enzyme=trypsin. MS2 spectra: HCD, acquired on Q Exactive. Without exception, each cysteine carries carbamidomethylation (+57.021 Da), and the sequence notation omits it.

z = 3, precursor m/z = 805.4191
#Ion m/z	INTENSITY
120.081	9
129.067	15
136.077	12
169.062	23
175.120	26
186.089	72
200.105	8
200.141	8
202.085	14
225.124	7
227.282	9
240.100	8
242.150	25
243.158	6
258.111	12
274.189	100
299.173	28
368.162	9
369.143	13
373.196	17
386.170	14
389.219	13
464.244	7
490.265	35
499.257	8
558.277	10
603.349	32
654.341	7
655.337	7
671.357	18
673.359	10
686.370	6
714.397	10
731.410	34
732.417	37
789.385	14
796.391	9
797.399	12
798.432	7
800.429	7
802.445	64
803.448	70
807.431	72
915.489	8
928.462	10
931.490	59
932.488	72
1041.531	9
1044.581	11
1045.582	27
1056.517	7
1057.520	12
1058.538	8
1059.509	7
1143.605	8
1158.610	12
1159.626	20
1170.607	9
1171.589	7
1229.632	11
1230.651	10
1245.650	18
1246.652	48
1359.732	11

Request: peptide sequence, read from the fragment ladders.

Precursor neutral mass is 2413.235 Da (m/z 805.4191, charge state 3+).

In the y series, reading runs from the C-terminus and begins at water plus a proton (19.018):
y1 175.120: +156.102 = R
y2 274.189: +99.069 = V
y3 389.219: +115.030 = D
y4 490.265: +101.046 = T
y5 603.349: +113.084 = L/I
y6 731.410: +128.061 = Q
y7 802.445: +71.035 = A
y8 931.490: +129.045 = E
y9 1044.581: +113.091 = L/I
y10 1158.610: +114.029 = N
y11 1245.650: +87.040 = S
End of the y ladder to MH+: 1168.59 = a gap, left open

b series (read from the N-terminus; start 1.007, a proton):
b2 186.089: +185.082 = possibly A + N, or G + Q
b3 299.173: +113.084 = L/I
b5 558.277: +259.104 = possibly C(+57.02) + V, or M + Q
b6 671.357: +113.080 = L/I
b8 928.462: +257.105 = possibly A + W, or E + Q
b9 1056.517: +128.055 = Q

The complement of y 1245.650 lies 113.08 from b 1056.517: L/I

The steps fix [185.082]L[259.104]L[257.105]QLSNLEAQLTDVR, where a mass stands for residues that they leave open. L stands for leucine or isoleucine, which have the same mass.

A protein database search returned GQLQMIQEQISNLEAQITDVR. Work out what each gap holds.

- GQ: calculated 185.080, observed 185.082
- QM: calculated 259.099, observed 259.104
- QE: calculated 257.101, observed 257.105
The whole peptide comes to 2413.227 Da, against 2413.235 measured.

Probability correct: 99%
Peak assignments:
mz,ion
169.062,b2-NH3
175.120,y1
186.089,b2
200.105,internal AQ
202.085,internal SN
240.100,internal QE-H2O
242.150,internal QL
258.111,internal QE
274.189,y2
299.173,b3
373.196,internal LQM
386.170,internal QEQ
389.219,y3
490.265,y4
499.257,internal IQEQ
558.277,b5
603.349,y5
671.357,b6
731.410,y6
802.445,y7
928.462,b8
931.490,y8
1044.581,y9
1056.517,b9
1058.538,y18²⁺
1158.610,y10
1170.607,y20-NH3²⁺
1245.650,y11